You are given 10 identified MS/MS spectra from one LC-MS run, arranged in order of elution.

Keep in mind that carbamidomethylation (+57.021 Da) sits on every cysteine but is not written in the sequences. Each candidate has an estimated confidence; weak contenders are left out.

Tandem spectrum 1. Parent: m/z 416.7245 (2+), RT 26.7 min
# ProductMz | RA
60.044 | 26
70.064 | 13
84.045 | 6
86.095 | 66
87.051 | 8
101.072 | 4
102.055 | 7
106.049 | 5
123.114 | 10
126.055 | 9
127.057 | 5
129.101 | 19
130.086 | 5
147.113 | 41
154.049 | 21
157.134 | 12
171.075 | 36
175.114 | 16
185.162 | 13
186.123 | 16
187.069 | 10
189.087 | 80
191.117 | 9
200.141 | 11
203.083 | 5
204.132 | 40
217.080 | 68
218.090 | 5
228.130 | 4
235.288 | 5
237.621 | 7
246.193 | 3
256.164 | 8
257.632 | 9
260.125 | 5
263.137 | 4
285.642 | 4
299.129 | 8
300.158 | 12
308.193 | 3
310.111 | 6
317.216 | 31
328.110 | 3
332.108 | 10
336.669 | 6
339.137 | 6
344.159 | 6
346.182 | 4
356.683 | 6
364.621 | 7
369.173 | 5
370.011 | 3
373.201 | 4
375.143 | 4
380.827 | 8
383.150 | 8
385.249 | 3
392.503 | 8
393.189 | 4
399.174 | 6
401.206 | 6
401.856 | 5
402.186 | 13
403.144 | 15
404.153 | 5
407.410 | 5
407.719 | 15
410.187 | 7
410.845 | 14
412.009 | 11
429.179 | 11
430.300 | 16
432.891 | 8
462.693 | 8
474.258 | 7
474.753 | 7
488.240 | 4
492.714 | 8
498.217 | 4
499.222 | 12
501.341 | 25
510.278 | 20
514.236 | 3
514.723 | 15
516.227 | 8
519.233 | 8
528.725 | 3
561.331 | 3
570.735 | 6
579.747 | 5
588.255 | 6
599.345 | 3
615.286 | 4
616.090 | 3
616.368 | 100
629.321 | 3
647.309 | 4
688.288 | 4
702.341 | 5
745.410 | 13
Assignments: 60.044: a(1), 84.045: immonium E-H2O, 86.095: immonium L/I, 102.055: immonium E, 129.101: y(1)-H2O, 130.086: y(1)-NH3, 147.113: y(1), 186.123: y(2)-H2O, 187.069: int(DA), 189.087: a(2), 204.132: y(2), 217.080: b(2), 317.216: y(3), 332.108: b(3), 373.201: y(7)++, 403.144: b(4), 407.719: prec-H2O++, 430.300: y(4), 498.217: b(5)-H2O, 501.341: y(5), 516.227: b(5), 599.345: y(6)-NH3, 616.368: y(6), 629.321: b(6), 745.410: y(7)
Possible peptides:
1. SEDAILGK | 99%
Molecular formula: C35H61N9O14
Share of listed intensity explained: 53%
Organism: Haloferax mediterranei

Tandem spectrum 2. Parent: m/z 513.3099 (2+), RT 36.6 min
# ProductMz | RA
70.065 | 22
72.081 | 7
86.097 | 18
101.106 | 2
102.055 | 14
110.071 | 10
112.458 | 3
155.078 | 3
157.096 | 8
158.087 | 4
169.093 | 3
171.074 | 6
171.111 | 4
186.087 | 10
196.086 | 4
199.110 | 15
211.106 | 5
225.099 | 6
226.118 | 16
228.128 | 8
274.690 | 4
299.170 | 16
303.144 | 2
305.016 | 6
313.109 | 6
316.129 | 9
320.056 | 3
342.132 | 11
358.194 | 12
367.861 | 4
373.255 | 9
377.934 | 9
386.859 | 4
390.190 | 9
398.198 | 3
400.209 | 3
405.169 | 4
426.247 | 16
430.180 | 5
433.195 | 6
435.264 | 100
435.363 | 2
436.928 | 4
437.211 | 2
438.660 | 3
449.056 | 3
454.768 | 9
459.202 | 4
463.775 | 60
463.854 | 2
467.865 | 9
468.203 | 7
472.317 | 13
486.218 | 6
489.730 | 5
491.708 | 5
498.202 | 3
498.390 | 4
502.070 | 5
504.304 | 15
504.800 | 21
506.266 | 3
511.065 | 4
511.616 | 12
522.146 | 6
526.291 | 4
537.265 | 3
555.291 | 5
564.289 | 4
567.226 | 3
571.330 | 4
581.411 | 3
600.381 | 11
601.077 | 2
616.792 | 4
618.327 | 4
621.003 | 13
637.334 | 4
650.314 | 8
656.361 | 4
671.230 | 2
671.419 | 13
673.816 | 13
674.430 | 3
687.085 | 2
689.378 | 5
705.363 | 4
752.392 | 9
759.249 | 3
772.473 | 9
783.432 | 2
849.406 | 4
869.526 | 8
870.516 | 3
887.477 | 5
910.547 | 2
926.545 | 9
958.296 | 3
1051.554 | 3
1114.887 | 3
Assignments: 70.065: immonium P, 72.081: immonium V, 157.096: b(2), 299.170: int(AQV), 373.255: y(3), 435.264: y(8)++, 454.768: y(9)-H2O++, 463.775: y(9)++, 472.317: y(4), 504.304: prec-H2O++, 504.800: prec-NH3++, 537.265: b(6)-NH3, 600.381: y(5), 671.419: y(6), 772.473: y(7), 869.526: y(8), 926.545: y(9)
Possible peptides:
1. VGPTAQVVVR | 99%
Molecular formula: C45H80N14O13
Share of listed intensity explained: 42%
Organism: Haloferax mediterranei

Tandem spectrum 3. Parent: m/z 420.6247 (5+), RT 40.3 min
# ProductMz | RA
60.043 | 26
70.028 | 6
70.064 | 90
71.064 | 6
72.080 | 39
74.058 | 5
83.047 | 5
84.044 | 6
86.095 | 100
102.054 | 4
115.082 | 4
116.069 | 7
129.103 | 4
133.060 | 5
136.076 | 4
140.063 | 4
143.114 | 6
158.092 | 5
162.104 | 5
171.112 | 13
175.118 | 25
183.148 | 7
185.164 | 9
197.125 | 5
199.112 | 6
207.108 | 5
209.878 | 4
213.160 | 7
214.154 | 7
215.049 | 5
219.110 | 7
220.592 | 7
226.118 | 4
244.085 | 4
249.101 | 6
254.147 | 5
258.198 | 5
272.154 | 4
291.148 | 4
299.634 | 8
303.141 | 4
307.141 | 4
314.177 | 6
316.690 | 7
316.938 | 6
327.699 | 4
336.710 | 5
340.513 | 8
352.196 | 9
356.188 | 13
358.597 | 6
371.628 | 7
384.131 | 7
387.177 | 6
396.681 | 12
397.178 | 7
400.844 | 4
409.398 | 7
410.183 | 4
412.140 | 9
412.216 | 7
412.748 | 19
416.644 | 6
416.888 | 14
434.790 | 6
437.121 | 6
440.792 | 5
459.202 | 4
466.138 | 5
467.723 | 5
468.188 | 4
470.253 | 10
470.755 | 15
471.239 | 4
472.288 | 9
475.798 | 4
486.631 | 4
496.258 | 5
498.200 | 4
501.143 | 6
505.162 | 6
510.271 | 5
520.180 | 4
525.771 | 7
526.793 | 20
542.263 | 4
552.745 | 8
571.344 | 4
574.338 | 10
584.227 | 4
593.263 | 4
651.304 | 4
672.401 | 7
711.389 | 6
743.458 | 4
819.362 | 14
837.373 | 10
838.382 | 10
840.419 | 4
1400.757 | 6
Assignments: 60.043: immonium S, 70.064: immonium P, 72.080: immonium V, 84.044: immonium E-H2O, 86.095: immonium L/I, 102.054: immonium E, 158.092: y(1)-NH3, 175.118: y(1), 197.125: b(2)-H2O, 352.196: b(3), 410.183: b(8)-H2O++, 467.723: b(9)++, 470.253: y(8)++, 526.793: y(9)++, 574.338: y(5), 711.389: y(6), 819.362: b(8)-H2O, 837.373: b(8), 838.382: b(8) 13C, 840.419: y(7)
Possible peptides:
1. TLHPEDGSPIIVEHGDKVR | 99%
Molecular formula: C91H147N27O30
Share of listed intensity explained: 45%
Organism: Haloferax mediterranei

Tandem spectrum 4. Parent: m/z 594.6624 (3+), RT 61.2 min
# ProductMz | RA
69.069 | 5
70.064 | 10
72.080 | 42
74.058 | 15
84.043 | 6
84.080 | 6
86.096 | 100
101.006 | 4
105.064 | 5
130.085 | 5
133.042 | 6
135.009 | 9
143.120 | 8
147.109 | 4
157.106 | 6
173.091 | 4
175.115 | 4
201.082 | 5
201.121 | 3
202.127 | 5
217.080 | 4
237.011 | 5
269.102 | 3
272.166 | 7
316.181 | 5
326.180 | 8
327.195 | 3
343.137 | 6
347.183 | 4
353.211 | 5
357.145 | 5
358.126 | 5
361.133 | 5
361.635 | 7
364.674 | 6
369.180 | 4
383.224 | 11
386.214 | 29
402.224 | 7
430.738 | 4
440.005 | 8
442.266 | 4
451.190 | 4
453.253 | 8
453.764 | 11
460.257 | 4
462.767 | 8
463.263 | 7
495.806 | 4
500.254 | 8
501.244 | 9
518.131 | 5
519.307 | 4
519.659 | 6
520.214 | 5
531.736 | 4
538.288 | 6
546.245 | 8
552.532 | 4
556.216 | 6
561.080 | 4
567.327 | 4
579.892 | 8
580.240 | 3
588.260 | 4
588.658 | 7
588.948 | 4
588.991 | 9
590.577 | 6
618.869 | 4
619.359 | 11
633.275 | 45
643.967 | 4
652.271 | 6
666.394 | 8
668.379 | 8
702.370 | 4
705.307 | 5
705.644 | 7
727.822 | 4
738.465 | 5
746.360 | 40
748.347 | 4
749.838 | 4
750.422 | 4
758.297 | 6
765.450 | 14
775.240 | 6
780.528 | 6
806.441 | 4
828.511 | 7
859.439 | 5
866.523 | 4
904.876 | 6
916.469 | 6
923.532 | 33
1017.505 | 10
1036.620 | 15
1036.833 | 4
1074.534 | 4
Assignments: 70.064: immonium P, 72.080: immonium V, 86.096: immonium L/I, 133.042: immonium C(cam), 201.121: int(VT), 364.674: y(6)-H2O++, 386.214: y(3), 453.764: b(9)-NH3++, 500.254: y(9)-H2O++, 546.245: y(4), 567.327: b(5), 588.658: prec-H2O+++, 588.991: prec-NH3+++, 618.869: b(12)++, 633.275: y(5), 666.394: b(6), 746.360: y(6), 765.450: b(7), 859.439: y(7), 866.523: b(8), 916.469: y(8), 923.532: b(9), 1017.505: y(9), 1036.620: b(10)
Possible peptides:
1. VVRPDVVTGIISCPNR | 99%
Molecular formula: C76H132N24O23S
Share of listed intensity explained: 50%
Organism: Haloferax mediterranei

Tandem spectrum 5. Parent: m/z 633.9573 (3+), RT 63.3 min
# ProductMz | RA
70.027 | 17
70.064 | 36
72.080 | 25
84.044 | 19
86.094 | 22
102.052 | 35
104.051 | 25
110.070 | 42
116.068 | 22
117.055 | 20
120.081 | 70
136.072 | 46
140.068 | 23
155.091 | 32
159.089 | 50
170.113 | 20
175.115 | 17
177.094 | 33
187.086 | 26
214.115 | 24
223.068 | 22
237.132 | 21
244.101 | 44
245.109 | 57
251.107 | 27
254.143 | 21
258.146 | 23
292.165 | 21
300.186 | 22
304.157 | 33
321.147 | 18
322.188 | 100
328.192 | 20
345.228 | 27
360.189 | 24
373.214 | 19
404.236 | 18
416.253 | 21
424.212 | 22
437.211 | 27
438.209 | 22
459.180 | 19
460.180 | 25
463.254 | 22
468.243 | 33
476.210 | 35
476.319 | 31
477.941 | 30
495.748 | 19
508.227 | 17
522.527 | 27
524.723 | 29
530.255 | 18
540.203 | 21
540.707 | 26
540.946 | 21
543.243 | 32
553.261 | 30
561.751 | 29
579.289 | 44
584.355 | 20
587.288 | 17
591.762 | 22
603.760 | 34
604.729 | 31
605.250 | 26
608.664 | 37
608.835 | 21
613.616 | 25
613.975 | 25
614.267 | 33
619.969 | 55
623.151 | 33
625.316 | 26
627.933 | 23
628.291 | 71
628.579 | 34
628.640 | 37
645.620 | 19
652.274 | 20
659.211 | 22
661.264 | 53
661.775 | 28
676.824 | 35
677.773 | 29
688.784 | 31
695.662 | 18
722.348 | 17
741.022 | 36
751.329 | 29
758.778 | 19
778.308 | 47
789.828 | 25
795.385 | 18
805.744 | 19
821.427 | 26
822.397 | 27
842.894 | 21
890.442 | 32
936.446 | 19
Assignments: 84.044: immonium E-H2O, 86.094: immonium L/I, 110.070: immonium H, 120.081: immonium F, 159.089: immonium W, 322.188: y(2), 437.211: y(3), 540.203: b(9)++, 540.707: b(9)++ 13C, 553.261: y(9)-NH3++, 579.289: y(5), 604.729: b(10)++, 627.933: prec-H2O+++, 652.274: b(11)-H2O++, 661.264: b(11)++, 778.308: b(7), 789.828: b(14)++, 821.427: y(7), 936.446: y(8)
Possible peptides:
1. DGTHTEHWDELAADFR | 90%
Molecular formula: C82H114N24O29
Share of listed intensity explained: 24%
Organism: Haloferax mediterranei

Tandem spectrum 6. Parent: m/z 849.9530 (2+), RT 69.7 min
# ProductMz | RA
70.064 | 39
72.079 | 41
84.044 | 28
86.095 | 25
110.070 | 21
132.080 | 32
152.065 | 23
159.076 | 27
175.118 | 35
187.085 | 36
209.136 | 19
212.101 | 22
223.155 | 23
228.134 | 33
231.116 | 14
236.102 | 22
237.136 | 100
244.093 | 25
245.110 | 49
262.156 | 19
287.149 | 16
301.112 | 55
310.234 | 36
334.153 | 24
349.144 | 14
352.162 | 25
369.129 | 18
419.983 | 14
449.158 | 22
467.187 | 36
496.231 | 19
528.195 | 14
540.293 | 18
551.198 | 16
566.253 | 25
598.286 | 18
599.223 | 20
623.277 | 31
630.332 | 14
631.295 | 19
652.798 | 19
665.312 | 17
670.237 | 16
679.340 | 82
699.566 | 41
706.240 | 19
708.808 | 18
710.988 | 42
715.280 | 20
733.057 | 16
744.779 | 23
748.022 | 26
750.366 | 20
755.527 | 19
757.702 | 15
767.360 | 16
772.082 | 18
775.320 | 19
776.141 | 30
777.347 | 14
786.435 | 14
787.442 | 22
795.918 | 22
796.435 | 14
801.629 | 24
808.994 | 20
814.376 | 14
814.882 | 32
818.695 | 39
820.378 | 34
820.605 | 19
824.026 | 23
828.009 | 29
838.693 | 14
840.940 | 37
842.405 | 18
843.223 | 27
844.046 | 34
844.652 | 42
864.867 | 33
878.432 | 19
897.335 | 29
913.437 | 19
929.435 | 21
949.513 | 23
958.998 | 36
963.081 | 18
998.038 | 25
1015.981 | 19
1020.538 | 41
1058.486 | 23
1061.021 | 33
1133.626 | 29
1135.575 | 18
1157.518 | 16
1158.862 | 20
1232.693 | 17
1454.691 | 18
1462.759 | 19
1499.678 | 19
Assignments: 72.079: immonium V, 86.095: immonium L/I, 110.070: immonium H, 175.118: y(1), 209.136: a(2), 237.136: b(2), 244.093: int(GAD), 334.153: b(3)-H2O, 352.162: b(3), 467.187: b(4), 566.253: b(5), 679.340: b(6), 750.366: b(7), 786.435: y(8), 840.940: prec-H2O++, 913.437: b(8), 949.513: y(9), 1020.538: y(10), 1133.626: y(11), 1232.693: y(12), 1462.759: y(14)
Possible peptides:
1. HVDDVIAYGADVVVAR | 99%
Molecular formula: C75H119N21O24
Share of listed intensity explained: 27%
Organism: Haloferax mediterranei

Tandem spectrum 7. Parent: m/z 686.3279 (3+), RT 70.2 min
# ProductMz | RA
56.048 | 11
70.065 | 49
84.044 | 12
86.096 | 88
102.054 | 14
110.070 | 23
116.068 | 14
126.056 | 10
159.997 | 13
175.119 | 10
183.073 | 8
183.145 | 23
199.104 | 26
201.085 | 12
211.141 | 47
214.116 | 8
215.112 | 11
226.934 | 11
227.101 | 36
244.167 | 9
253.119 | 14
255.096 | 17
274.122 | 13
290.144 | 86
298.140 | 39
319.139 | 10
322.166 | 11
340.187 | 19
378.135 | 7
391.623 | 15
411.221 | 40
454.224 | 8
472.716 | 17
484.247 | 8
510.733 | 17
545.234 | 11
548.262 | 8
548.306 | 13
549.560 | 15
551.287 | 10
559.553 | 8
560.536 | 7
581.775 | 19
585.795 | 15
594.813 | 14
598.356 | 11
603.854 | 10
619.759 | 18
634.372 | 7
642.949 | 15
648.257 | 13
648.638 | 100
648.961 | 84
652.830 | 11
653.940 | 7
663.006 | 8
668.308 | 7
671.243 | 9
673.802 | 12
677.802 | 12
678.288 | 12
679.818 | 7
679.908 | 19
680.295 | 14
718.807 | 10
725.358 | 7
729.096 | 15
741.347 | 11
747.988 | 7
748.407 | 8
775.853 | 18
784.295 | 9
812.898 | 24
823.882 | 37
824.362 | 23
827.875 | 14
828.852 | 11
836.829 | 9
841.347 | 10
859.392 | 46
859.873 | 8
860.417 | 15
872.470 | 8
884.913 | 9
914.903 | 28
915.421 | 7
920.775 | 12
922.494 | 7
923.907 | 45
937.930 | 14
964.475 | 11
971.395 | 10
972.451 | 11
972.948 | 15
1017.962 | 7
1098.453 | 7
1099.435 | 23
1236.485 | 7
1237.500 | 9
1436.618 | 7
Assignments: 70.065: immonium P, 84.044: immonium E-H2O, 86.096: immonium L/I, 102.054: immonium E, 110.070: immonium H, 175.119: y(1), 211.141: b(2), 290.144: y(2), 298.140: int(PEA), 340.187: b(3), 411.221: b(4), 718.807: y(11)++, 823.882: y(13)++, 841.347: y(6), 859.392: y(14)++, 914.903: y(15)-H2O++, 915.421: y(15)-NH3++, 923.907: y(15)++, 972.451: y(16)++, 972.948: y(16)++ 13C, 1099.435: y(8), 1236.485: y(9), 1436.618: y(11)
Possible peptides:
1. LPEAPISIHEESWYDDR | 99%
Molecular formula: C92H133N23O31
Share of listed intensity explained: 38%
Organism: Haloferax mediterranei

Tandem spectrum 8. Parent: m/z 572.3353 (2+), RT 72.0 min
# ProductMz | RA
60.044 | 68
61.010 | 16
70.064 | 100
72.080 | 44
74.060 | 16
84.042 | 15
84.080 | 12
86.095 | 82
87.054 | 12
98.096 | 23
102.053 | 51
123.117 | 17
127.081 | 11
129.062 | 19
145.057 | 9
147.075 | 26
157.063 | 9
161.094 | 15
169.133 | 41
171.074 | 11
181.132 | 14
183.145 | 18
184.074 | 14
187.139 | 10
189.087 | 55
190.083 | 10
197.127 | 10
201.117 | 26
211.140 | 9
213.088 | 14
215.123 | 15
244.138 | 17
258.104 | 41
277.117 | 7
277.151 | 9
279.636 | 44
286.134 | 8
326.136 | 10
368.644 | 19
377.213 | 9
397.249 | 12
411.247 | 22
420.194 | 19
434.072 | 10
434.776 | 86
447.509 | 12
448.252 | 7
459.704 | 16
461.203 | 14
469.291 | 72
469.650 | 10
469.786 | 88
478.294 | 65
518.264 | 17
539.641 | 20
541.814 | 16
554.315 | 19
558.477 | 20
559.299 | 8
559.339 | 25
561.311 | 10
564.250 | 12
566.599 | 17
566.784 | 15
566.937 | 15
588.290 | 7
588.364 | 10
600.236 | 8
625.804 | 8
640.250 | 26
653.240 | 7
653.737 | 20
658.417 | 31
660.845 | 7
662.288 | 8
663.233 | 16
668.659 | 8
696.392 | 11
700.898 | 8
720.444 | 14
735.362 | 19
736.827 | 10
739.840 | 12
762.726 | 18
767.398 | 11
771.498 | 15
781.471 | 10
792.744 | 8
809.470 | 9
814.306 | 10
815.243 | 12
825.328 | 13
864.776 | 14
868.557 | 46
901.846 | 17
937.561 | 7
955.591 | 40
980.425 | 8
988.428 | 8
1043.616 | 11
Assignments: 60.044: immonium S, 70.064: immonium P, 72.080: immonium V, 74.060: a(1), 84.080: immonium K-NH3, 86.095: immonium L/I, 161.094: a(2), 171.074: b(2)-H2O, 189.087: b(2), 258.104: b(3)-H2O, 434.776: y(8)++, 469.291: y(9)-H2O++, 469.786: y(9)-NH3++, 478.294: y(9)++, 559.339: y(5), 658.417: y(6), 771.498: y(7), 868.557: y(8), 937.561: y(9)-H2O, 955.591: y(9)
Possible peptides:
1. TSSPLVDLALK | 99%
Molecular formula: C51H90N12O17
Share of listed intensity explained: 44%
Organism: Haloferax mediterranei

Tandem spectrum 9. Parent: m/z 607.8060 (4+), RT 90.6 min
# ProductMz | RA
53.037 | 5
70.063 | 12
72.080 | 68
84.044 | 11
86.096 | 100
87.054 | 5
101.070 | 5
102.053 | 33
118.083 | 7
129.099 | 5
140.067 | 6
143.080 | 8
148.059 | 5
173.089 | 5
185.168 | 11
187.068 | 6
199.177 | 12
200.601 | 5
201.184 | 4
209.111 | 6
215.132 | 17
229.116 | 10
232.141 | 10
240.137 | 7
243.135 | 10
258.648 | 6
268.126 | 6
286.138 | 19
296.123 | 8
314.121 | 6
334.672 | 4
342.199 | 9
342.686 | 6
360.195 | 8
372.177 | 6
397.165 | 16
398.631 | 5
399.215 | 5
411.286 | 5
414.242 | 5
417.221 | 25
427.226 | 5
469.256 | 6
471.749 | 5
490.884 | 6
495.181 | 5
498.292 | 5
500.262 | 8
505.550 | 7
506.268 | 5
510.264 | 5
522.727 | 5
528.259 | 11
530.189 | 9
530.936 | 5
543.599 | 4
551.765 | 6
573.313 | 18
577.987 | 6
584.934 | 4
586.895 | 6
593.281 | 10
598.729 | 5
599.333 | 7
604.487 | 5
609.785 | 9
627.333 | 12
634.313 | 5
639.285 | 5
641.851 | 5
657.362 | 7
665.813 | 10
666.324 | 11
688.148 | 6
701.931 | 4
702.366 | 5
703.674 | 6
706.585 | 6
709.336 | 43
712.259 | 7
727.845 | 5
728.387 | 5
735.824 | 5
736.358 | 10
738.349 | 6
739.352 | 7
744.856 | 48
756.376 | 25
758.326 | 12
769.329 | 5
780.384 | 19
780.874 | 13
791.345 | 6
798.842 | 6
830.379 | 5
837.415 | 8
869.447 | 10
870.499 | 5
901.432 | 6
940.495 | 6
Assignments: 72.080: immonium V, 84.044: immonium E-H2O, 86.096: immonium L/I, 101.070: immonium Q, 102.053: a(1), 143.080: int(AA), 187.068: b(2), 200.601: y(4)-NH3++, 209.111: y(4)++, 229.116: int(VE), 232.141: y(2), 243.135: int(EL), 258.648: y(5)++, 268.126: b(3)-H2O, 286.138: b(3), 342.199: int(VEL), 360.195: y(3), 397.165: b(4)-H2O, 417.221: y(4), 510.264: b(5)-H2O, 528.259: b(5), 551.765: y(10)++, 573.313: y(6), 627.333: b(6), 634.313: y(18)+++, 665.813: y(12)++, 702.366: y(7), 709.336: y(13)++, 744.856: y(14)++, 756.376: b(7), 780.384: y(15)++, 869.447: b(8), 901.432: y(17)++, 940.495: b(9)
Possible peptides:
1. EGVELVELAASLDRDEEGVGQGR | 99%
Molecular formula: C100H166N30O40
Share of listed intensity explained: 58%
Organism: Haloferax mediterranei

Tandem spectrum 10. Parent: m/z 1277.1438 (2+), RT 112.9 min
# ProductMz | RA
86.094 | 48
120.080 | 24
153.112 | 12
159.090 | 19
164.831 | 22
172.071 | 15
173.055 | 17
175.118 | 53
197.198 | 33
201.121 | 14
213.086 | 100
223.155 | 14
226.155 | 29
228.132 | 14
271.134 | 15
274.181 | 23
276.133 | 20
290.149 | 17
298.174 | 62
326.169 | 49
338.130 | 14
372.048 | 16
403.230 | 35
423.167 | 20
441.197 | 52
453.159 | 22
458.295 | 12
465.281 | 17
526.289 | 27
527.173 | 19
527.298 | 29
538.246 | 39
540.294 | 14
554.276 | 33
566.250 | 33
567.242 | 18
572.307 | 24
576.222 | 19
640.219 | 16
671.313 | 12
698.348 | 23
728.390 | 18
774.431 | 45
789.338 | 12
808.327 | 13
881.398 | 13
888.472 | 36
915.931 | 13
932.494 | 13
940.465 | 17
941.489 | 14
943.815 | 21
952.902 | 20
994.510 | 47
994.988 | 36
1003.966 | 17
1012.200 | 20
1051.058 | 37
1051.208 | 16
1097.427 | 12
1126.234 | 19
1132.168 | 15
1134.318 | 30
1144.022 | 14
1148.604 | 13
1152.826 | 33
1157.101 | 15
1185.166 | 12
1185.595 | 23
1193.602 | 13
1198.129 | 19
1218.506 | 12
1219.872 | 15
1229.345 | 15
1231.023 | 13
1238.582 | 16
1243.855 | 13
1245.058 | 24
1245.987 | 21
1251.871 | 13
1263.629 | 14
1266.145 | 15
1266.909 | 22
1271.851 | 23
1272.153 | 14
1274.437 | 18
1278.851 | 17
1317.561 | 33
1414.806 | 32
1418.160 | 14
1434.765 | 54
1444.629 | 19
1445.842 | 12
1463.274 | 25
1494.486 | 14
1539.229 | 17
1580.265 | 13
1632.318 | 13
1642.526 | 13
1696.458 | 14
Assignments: 86.094: immonium L/I, 175.118: y(1), 213.086: a(2), 290.149: y(2), 326.169: int(PDI), 338.130: b(3), 403.230: y(3), 441.197: int(DIPD), 453.159: b(4), 538.246: a(5), 540.294: y(4), 554.276: int(PDLDL), 566.250: b(5), 698.348: y(6), 774.431: y(14)++, 888.472: y(16)++, 940.465: y(8), 994.510: y(18)++, 1051.058: y(19)++, 1148.604: y(21)-NH3++, 1157.101: y(21)++, 1434.765: y(13)
Possible peptides:
1. (pyro)-QEPDIPDLDLPANIVLEGTHLDR | 99%
Molecular formula: C112H177N29O39
Share of listed intensity explained: 35%
Organism: Haloferax mediterranei

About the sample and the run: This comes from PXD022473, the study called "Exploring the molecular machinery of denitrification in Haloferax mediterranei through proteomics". This sample is of Haloferax mediterranei ATCC 33500 origin. The study characterises the membrane proteome of the haloarchaeon Haloferax mediterranei grown anaerobically with nitrate (denitrifying conditions). Membranes were solubilised with Triton X-100 into micelles, which were enriched for denitrification enzymes by two anion-exchange chromatography steps, and the crude extract and eluates were analysed by LC-MS/MS. Sample details: strain: R-4 (ATCC 33500); material: membrane fraction (detergent micelles); genotype: wild type; treatment: anaerobic with 50 mM nitrate (denitrifying); time: 6 days anaerobic incubation; medium: 20% salt water with 0.5% yeast extract; extract: Triton X-100 solubilised membrane proteins; method: reversed-phase peptide LC, positive ESI QTOF, Auto MS/MS. Digestion of the proteins employed trypsin. Fragmented by CID.